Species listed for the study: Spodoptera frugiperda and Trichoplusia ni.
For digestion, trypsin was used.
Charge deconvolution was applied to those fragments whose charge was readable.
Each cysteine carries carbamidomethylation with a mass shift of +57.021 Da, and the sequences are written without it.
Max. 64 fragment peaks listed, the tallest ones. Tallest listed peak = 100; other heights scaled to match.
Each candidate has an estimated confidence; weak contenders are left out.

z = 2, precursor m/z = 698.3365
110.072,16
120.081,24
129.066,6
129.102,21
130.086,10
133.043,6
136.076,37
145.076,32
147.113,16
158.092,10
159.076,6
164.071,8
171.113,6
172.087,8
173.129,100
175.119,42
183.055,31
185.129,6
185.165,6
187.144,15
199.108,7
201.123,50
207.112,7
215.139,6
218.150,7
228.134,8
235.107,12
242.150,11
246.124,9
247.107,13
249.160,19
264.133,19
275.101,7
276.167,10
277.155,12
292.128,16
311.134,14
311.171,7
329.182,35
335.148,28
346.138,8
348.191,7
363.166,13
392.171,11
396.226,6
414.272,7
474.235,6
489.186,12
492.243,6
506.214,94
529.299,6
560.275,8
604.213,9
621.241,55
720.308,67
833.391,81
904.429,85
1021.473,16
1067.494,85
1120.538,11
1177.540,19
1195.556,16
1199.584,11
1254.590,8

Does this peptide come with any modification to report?
No, there is none to report.

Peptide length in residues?
Number of residues: 12.

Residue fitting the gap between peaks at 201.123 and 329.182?
The residue mass of glutamine (Q) is 128.059, which matches the gap of 128.059.

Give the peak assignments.
175.12: y1 +R
335.15: y2 +C
392.17: y3 +G
506.21: y4 +N
621.24: y5 +D
720.31: y6 +V
833.39: y7 +L
904.43: y8 +A
1067.49: y9 +Y
1195.56: y10 +Q
201.12: b2 +SL
329.18: b3 +Q
492.24: b4 +Y
158.09: y1-17
489.19: y4-17
604.21: y5-17
1177.54: y10-18
311.17: b3-18
474.24: b4-18
173.13: a2
185.13: AL internal
207.11: YA-28 internal
235.11: YA internal
242.15: LQ internal
264.13: QY-28 internal
292.13: QY internal
348.19: YAL internal
363.17: QYA internal
133.04: Imm-C(cam)
136.08: Imm-Y

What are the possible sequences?
SLQYALVDNGCR
Confidence in the match: 99%

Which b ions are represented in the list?
b2, b3 and b4.

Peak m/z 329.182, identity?
Peak at m/z 329.182, assigned b3: the first 3 residues (SLQ), charge 1+.

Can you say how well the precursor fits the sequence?
Error in ppm: -2.0 (calculated m/z 698.3379).